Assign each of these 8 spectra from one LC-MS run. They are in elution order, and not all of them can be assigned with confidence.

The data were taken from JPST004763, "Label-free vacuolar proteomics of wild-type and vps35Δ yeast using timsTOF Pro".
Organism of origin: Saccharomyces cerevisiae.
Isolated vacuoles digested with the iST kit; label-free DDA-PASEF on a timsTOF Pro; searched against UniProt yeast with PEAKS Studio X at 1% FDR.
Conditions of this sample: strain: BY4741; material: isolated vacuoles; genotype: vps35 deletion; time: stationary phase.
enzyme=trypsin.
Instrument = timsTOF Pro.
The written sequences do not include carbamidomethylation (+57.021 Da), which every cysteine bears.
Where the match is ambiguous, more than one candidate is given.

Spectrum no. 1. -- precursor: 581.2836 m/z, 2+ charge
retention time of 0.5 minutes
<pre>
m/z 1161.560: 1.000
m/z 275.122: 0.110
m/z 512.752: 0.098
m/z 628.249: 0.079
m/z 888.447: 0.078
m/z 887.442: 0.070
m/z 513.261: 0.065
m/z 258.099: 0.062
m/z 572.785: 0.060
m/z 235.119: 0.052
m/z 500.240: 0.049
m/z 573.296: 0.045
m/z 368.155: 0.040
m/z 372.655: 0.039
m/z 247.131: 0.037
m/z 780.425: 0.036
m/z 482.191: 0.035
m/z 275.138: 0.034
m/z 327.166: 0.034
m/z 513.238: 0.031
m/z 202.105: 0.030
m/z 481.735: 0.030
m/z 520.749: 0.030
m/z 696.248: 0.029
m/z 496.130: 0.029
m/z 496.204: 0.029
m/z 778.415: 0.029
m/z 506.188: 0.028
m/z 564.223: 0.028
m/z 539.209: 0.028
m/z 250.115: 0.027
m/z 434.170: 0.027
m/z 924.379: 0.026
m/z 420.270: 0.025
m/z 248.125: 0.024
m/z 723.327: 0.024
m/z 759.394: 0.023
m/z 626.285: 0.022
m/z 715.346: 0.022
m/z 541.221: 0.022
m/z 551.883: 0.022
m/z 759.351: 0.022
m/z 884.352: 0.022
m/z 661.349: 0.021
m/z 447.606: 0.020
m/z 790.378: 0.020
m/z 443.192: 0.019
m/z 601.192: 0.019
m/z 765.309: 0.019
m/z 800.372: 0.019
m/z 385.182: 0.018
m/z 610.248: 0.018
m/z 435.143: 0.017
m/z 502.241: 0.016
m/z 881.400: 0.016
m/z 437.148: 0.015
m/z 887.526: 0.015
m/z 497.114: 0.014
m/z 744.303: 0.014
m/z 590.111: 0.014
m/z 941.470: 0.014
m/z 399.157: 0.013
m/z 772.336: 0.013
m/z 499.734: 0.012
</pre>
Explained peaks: 661.349 -> y6, 887.442 -> y8, 512.752 -> y9^2, 275.122 -> b2, 744.303 -> b6, 372.655 -> b6^2, 884.352 -> b8-18, 247.131 -> a2, 1161.560 -> p, 888.447 -> y8 isotope
Possible peptides:
1. HHPENEASIK - fairly high
Mods: none
Chemical formula: C49H76N16O17
Theoretical neutral mass: 1160.5574 Da
Share of listed intensity explained: 50%

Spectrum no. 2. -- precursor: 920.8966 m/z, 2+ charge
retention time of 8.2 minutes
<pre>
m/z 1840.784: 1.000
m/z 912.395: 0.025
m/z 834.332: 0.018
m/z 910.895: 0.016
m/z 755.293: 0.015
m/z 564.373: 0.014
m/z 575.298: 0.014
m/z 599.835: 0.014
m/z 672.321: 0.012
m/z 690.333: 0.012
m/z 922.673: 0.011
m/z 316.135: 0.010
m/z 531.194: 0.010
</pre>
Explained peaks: 575.298 -> y5, 690.333 -> y6, 672.321 -> y6-18, 912.395 -> p-17^2, 1840.784 -> p
Possible peptides:
1. SGESSNSDAMGKDDDVVK - low

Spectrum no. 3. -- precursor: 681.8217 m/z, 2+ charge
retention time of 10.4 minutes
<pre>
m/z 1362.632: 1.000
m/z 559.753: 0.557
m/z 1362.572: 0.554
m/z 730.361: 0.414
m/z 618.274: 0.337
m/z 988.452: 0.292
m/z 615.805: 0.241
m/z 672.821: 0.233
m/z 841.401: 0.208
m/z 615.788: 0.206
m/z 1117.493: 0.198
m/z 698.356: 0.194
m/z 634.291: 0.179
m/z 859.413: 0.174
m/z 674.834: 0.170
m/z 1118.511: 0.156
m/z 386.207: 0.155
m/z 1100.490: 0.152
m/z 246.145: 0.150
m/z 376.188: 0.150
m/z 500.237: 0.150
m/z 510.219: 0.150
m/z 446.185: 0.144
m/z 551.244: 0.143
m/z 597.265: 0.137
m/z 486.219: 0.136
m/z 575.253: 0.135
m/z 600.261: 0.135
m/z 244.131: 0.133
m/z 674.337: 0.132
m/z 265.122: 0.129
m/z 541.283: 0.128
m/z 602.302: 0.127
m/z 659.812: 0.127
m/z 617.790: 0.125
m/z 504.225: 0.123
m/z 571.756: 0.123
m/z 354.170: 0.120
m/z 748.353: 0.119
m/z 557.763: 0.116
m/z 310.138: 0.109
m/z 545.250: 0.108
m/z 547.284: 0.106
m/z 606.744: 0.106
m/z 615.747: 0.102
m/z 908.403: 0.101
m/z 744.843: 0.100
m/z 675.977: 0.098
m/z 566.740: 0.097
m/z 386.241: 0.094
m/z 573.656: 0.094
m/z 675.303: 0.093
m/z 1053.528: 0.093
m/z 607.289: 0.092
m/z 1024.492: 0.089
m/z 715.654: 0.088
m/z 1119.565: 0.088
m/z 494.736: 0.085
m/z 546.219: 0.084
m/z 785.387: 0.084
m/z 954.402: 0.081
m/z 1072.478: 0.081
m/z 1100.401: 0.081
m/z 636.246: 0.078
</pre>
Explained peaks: 698.356 -> y6, 785.387 -> y7, 376.188 -> b3, 672.821 -> p-18^2, 1362.632 -> p
Possible peptides:
1. FLDSDSPPQNSR - fairly high
Mods: none
Chemical formula: C57H87N17O22
Theoretical neutral mass: 1361.6212 Da
Share of listed intensity explained: 16%

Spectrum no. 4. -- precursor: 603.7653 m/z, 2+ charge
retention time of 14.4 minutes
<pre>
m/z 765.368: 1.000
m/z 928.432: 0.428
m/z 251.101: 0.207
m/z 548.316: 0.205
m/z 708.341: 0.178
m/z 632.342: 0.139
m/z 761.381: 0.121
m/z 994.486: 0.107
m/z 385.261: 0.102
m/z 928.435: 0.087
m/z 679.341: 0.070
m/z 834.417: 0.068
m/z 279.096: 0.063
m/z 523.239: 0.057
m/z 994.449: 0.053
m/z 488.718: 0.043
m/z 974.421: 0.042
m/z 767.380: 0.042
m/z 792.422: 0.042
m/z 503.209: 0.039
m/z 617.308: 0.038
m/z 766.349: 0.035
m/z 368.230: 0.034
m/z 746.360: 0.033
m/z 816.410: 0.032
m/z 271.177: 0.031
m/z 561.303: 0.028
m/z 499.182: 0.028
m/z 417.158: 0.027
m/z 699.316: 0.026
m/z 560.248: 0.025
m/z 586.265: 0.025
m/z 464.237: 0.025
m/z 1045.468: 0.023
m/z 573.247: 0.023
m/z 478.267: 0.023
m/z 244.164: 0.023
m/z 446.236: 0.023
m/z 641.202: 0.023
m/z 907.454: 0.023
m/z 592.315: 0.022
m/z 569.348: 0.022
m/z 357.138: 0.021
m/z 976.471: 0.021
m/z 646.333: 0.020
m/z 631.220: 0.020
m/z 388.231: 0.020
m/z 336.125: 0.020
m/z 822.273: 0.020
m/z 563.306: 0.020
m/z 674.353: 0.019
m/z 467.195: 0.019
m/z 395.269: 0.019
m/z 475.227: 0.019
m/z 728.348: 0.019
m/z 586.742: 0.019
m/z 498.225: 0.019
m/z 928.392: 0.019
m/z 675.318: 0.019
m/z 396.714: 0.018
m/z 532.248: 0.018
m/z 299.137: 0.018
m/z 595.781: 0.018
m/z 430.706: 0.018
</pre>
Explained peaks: 385.261 -> y3, 548.316 -> y4, 708.341 -> y5, 765.368 -> y6, 928.435 -> y7, 279.096 -> b2, 499.182 -> b4, 822.273 -> b6, 271.177 -> y2-17, 368.230 -> y3-17, 641.202 -> b5-18, 251.101 -> a2
Possible peptides:
1. DYYGCYPLR - high
Mods: only the fixed ones
Chemical formula: C55H75N13O16S
Theoretical neutral mass: 1205.5175 Da
Share of listed intensity explained: 48%

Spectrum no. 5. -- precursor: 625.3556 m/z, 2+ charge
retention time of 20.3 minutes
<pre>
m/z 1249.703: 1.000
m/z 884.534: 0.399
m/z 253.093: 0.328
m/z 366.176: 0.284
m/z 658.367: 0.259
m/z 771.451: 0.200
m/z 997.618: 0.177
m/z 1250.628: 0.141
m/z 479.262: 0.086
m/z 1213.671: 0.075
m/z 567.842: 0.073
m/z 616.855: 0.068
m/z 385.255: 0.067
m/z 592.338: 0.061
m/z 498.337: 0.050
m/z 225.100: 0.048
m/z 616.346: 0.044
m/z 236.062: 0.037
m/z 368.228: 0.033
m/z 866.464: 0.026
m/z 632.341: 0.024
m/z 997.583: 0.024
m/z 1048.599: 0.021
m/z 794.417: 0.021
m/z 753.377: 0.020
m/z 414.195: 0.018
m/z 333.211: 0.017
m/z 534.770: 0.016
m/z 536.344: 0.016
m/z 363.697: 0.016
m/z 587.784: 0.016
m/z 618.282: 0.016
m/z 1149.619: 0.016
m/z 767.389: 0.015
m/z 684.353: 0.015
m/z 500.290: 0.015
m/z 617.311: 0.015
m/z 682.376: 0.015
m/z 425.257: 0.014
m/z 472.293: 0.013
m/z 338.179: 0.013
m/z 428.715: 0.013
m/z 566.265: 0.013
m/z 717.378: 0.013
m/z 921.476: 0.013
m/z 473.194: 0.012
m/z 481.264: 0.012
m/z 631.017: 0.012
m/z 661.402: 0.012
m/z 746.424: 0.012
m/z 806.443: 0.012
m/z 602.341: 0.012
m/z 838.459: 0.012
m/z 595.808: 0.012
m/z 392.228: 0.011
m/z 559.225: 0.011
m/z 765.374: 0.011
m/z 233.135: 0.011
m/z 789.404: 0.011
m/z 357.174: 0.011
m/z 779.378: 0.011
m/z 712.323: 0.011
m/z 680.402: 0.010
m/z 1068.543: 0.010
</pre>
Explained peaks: 385.255 -> y3, 498.337 -> y4, 658.367 -> y5, 771.451 -> y6, 884.534 -> y7, 997.618 -> y8, 567.842 -> y9^2, 253.093 -> b2, 366.176 -> b3, 479.262 -> b4, 592.338 -> b5, 368.228 -> y3-17, 225.100 -> a2, 338.179 -> a3, 616.346 -> p-18^2, 1249.703 -> p, 500.290 -> int ILLC
Possible peptides:
1. DHILLCIPLR - high
Mods: only the fixed ones
Chemical formula: C56H96N16O14S
Theoretical neutral mass: 1248.7013 Da
Share of listed intensity explained: 77%

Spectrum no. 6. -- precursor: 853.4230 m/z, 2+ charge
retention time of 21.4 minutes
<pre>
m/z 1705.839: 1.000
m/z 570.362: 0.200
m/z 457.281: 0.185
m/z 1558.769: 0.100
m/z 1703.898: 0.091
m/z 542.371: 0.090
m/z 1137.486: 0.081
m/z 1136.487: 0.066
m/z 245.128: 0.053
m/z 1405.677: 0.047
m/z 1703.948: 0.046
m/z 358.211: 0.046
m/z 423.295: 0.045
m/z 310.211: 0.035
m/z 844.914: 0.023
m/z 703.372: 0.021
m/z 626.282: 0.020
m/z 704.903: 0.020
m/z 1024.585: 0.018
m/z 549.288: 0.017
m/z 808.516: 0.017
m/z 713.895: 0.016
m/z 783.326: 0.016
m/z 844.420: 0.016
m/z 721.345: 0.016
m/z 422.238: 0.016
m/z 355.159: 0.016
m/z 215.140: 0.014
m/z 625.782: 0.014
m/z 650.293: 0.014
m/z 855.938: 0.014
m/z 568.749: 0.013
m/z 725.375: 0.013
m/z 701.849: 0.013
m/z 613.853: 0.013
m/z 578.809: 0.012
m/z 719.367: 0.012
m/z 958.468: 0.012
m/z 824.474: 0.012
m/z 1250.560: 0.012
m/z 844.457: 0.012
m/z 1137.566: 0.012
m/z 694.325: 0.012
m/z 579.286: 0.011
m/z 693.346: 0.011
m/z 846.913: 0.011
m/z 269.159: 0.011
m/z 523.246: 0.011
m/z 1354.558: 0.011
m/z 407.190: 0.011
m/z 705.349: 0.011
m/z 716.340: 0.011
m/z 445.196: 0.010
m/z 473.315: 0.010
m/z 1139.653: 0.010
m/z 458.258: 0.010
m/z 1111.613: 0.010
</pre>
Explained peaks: 579.286 -> y4, 1136.487 -> y9, 568.749 -> y9^2, 1558.769 -> y13, 245.128 -> b2, 358.211 -> b3, 457.281 -> b4, 570.362 -> b5, 542.371 -> a5, 844.420 -> p-18^2, 844.914 -> p-17^2, 1705.839 -> p, 310.211 -> int PLV, 423.295 -> int PLVL, 1137.486 -> y9 isotope
Possible peptides:
1. FPLVLPDESEQFER - fairly high
Mods: none
Chemical formula: C78H116N18O25
Theoretical neutral mass: 1704.8359 Da
Share of listed intensity explained: 73%

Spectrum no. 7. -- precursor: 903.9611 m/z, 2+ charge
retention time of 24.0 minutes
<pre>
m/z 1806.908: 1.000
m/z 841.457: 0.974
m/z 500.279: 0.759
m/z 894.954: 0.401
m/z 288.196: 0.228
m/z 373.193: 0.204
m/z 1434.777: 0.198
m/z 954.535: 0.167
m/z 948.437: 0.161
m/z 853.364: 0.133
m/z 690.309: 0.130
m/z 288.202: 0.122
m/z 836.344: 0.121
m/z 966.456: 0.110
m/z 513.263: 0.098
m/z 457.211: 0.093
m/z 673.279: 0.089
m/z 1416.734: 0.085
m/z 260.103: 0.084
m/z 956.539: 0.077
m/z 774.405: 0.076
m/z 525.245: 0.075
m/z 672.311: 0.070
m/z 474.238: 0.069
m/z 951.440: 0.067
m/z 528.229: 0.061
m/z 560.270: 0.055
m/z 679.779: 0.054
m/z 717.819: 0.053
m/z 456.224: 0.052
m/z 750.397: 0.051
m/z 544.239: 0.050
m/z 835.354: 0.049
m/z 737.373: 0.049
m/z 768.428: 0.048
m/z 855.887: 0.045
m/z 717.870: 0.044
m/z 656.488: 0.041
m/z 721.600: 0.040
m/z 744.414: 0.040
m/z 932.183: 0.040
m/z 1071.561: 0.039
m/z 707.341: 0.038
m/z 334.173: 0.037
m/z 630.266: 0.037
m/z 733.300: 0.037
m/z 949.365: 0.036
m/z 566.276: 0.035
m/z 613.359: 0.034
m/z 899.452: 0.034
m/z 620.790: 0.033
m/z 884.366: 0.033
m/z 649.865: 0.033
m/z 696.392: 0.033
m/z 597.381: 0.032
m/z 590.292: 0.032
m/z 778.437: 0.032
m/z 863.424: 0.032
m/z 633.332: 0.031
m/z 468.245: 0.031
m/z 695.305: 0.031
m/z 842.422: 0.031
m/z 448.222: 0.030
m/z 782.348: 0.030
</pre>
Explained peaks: 288.202 -> y2, 500.279 -> y4, 613.359 -> y5, 744.414 -> y6, 841.457 -> y7, 954.535 -> y8, 717.870 -> y12^2, 774.405 -> y13^2, 260.103 -> b2, 373.193 -> b3, 474.238 -> b4, 690.309 -> b6, 853.364 -> b7, 966.456 -> b8, 1416.734 -> y12-18, 456.224 -> b4-18, 457.211 -> b4-17, 544.239 -> b5-17, 672.311 -> b6-18, 673.279 -> b6-17, 835.354 -> b7-18, 836.344 -> b7-17, 948.437 -> b8-18, 894.954 -> p-18^2, 1806.908 -> p
Possible peptides:
1. QMLTSEYLPMIPDIR - high
Mods: none
Chemical formula: C80H131N19O24S2
Theoretical neutral mass: 1805.9056 Da
Share of listed intensity explained: 72%

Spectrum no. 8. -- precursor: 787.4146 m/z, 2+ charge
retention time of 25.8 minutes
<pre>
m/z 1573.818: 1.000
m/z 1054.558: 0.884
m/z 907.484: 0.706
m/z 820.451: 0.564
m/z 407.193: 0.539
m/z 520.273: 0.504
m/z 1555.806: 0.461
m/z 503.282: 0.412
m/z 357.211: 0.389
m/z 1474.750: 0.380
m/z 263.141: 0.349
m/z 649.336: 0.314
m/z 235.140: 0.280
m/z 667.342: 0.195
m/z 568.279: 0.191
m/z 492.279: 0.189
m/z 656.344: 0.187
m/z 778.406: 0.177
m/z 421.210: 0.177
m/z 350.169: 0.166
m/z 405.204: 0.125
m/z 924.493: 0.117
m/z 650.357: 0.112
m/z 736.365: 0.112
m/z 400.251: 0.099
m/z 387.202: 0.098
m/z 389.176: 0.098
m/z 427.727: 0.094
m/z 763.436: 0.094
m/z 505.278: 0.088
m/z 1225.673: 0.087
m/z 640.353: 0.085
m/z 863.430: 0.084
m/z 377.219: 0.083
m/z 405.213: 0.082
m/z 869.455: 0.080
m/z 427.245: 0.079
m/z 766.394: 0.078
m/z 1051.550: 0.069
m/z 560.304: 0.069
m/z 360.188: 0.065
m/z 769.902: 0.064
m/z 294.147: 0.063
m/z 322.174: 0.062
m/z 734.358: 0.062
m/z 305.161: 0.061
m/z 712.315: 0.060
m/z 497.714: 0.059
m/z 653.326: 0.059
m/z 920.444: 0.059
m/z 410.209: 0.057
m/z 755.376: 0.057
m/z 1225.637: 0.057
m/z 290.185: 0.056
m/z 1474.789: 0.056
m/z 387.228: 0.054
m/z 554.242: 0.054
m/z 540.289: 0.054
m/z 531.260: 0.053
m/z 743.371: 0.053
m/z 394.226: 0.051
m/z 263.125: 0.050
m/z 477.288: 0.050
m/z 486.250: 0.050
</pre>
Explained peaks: 503.282 -> y4, 650.357 -> y5, 763.436 -> y6, 820.451 -> y7, 907.484 -> y8, 1054.558 -> y9, 656.344 -> y12^2, 1474.750 -> y13, 263.141 -> b2, 350.169 -> b3, 407.193 -> b4, 520.273 -> b5, 667.342 -> b6, 924.493 -> b9, 357.211 -> y3-17, 486.250 -> y4-17, 389.176 -> b4-18, 649.336 -> b6-18, 736.365 -> b7-18, 235.140 -> a2, 322.174 -> a3, 492.279 -> a5, 778.406 -> p-18^2, 1573.818 -> p, 405.213 -> int SGLF, 421.210 -> int YSGL
Possible peptides:
1. VYSGLFSGLFELNK - high
Mods: none
Chemical formula: C75H112N16O21
Theoretical neutral mass: 1572.8188 Da
Share of listed intensity explained: 72%